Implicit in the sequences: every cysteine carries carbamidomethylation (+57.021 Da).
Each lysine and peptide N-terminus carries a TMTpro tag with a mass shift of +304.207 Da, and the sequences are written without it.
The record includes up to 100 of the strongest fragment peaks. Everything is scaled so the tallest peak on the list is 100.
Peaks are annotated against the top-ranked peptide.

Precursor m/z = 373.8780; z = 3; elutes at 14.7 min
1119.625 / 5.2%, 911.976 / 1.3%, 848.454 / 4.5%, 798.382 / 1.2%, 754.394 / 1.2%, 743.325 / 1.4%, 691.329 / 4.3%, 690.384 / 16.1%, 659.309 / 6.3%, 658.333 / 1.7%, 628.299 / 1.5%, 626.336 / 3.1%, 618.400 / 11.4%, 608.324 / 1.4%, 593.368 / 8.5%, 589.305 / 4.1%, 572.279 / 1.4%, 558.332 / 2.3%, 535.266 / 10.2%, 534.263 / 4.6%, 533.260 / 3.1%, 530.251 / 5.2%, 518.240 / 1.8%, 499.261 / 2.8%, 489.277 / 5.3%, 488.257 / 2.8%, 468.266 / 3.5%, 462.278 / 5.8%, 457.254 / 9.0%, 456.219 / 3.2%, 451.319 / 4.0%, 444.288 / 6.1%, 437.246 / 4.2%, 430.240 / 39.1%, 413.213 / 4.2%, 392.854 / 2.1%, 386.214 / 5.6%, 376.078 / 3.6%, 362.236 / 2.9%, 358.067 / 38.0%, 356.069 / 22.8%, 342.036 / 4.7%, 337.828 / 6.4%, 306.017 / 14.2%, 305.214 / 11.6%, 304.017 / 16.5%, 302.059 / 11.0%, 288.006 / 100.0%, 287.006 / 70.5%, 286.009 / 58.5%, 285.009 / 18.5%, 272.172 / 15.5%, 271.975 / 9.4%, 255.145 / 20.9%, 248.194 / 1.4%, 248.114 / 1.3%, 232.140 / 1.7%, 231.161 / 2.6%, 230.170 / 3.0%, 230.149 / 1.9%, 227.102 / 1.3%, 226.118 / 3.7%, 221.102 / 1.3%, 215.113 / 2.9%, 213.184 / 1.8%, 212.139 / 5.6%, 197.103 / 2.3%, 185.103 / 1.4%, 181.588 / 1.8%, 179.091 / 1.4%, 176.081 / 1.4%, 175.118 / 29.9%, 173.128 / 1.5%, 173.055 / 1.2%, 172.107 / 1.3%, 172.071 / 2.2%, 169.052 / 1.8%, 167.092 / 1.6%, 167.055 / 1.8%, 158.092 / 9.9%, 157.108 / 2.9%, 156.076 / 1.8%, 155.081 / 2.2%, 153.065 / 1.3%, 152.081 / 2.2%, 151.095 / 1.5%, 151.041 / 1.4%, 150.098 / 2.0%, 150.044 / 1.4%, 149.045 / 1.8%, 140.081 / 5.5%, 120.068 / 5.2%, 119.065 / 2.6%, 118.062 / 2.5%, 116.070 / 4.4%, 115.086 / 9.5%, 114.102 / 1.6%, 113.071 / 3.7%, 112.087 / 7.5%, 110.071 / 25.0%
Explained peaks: 112.087 immonium R-NH3; 157.108 y1-H2O; 158.092 y1-NH3; 175.118 y1; 231.161 b1++; 255.145 y2-NH3; 272.172 y2; 305.214 cleaved tag; 413.213 y4-NH3; 430.240 y4; 558.332 b2-H2O; 659.309 y7; 690.384 b4; 848.454 b6
Sequences that fit:
1) RDGGASPR (prob. 0.90)
PTMs: only the fixed ones | Error: +0.4 ppm | Backbone bonds with an ion: 4 of 7 | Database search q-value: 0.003 | Source protein: Histone RNA hairpin-binding protein (Slbp, P97440) | Observed mass: 1118.612 Da | Residues whose order the peaks leave open: D2-G4, A5-S6

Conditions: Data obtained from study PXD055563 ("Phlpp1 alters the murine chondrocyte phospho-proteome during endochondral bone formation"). The biological source of the sample is Mus musculus. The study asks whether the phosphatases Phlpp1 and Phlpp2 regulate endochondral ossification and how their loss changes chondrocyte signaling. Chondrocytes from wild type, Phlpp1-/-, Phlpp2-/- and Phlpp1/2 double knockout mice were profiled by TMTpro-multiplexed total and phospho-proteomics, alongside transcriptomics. Digestion protease: trypsin. For these measurements the instrument was Orbitrap Fusion Lumos.